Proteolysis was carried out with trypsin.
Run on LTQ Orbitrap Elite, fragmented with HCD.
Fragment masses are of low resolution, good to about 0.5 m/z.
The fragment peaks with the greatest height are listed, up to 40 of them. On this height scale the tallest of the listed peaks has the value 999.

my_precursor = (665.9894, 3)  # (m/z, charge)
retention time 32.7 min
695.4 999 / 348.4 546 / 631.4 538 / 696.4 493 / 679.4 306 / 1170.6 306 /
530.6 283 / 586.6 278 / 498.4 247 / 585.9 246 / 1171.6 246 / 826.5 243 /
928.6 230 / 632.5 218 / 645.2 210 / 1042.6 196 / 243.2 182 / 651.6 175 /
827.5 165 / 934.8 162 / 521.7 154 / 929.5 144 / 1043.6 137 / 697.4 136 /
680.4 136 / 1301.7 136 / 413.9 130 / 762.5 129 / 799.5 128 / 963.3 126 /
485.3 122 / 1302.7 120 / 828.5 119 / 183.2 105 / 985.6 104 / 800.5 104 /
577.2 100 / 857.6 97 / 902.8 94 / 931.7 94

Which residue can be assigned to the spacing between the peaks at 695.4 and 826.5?
Peak-to-peak difference 131.1; matches methionine (M), residue mass 131.0.

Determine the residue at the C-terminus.
R = arginine.

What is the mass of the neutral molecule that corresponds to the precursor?
1994.946 Da, which is the difference m/z − 1.00728 multiplied by 3.

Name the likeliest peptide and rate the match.
AGGGVRPGFEGGQMPLYM(+15.99)R - near certain

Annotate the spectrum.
{"243.2": "b4", "348.4": "y5^2+", "413.9": "y6^2+", "485.3": "y3", "498.4": "b6", "521.7": "b12^2+", "585.9": "b13^2+", "651.6": "b14^2+", "695.4": "y5", "696.4": "y5 iso1", "799.5": "b9", "826.5": "y6", "827.5": "y6 iso1", "928.6": "b10", "929.5": "b10 iso1", "934.8": "y17^2+", "963.3": "y18^2+", "985.6": "b11", "1042.6": "b12", "1043.6": "b12 iso1", "1170.6": "b13", "1171.6": "b13 iso1", "1301.7": "b14", "1302.7": "b14 iso1"}

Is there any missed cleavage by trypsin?
The peptide contains none.

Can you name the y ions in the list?
y3, y5, y6, y17 and y18.

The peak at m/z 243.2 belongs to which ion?
That's b4 at m/z 243.2, in other words the first 4 residues (AGGG), charge 1+.

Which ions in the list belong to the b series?
b4, b6, b9, b10, b11, b12, b13 and b14.